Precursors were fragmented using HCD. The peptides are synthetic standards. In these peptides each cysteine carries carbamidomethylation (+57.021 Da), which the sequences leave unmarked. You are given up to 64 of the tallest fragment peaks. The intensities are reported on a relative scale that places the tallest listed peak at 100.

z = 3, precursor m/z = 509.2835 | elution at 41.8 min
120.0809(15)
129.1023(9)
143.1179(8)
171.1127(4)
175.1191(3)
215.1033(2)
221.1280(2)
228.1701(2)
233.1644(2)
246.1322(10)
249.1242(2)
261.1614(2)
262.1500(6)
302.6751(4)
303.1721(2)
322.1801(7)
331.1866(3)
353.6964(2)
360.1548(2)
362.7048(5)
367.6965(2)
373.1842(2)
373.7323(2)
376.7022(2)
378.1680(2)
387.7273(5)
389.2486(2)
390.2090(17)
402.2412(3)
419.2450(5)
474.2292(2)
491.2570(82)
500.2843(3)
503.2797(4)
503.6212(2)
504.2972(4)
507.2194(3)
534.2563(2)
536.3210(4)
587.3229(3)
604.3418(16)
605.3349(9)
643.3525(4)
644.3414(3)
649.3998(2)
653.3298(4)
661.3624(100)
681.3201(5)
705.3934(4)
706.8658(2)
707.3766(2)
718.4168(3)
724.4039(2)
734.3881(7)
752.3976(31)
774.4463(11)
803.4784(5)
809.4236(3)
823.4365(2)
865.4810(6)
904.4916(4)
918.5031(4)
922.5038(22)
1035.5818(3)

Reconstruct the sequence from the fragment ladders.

The precursor at m/z 509.2835, charge 3+, has a neutral mass of 1524.829 Da.

y ladder (C-terminus first), start = water + proton (19.018):
y1 175.1191: +156.1013 = R
y2 262.1500: +87.0309 = S
y3 390.2090: +128.0590 = Q
y4 491.2570: +101.0480 = T
y5 604.3418: +113.0848 = L/I
y6 661.3624: +57.0206 = G
y7 774.4463: +113.0839 = L/I
Interval from the last y ion to the full peptide (MH+): 751.39 = an unresolved gap

Reading from the N-terminal end, the b series starts at a proton (1.007):
b2 228.1701: +227.1628 = a gap consistent with K + V
b 605.3349: +377.1648 = an unresolved gap
b 752.3976: +147.0627 = F
b 865.4810: +113.0834 = L/I
b 922.5038: +57.0228 = G
b 1035.5818: +113.0780 = L/I

Result: {227.1628}{377.1648}FLGLTQSR, incomplete where a mass is shown. L = Leu or Ile.

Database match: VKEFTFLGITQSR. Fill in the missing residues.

Gap 227.1628 -> VK (227.163)
Gap 377.1648 -> EFT (377.159)
Calculated mass 1524.830 Da; observed 1524.829 Da.

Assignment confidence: good, 95%
Fragment matches:
120.0809: Imm-F
143.1179: internal LG-CO
171.1127: internal LG
175.1191: y1
221.1280: internal FT-CO
228.1701: b2
233.1644: internal FL-CO
246.1322: y4(2+)
249.1242: internal FT
261.1614: internal FL
262.1500: y2
302.6751: y5(2+)
303.1721: b5(2+)
322.1801: y6-H2O(2+)
331.1866: y6(2+)
360.1548: internal EFT-H2O
367.6965: b6-H2O(2+)
373.1842: y3-NH3
376.7022: b6(2+)
378.1680: internal EFT
387.7273: y7(2+)
390.2090: y3
474.2292: y4-NH3
491.2570: y4
503.2797: parent-H2O(3+)
587.3229: b5-H2O
604.3418: y5
605.3349: b5
643.3525: y6-H2O
644.3414: y6-NH3
661.3624: y6
724.4039: a6
734.3881: b6-H2O
752.3976: b6
774.4463: y7
865.4810: b7
904.4916: b8-H2O
922.5038: b8
1035.5818: b9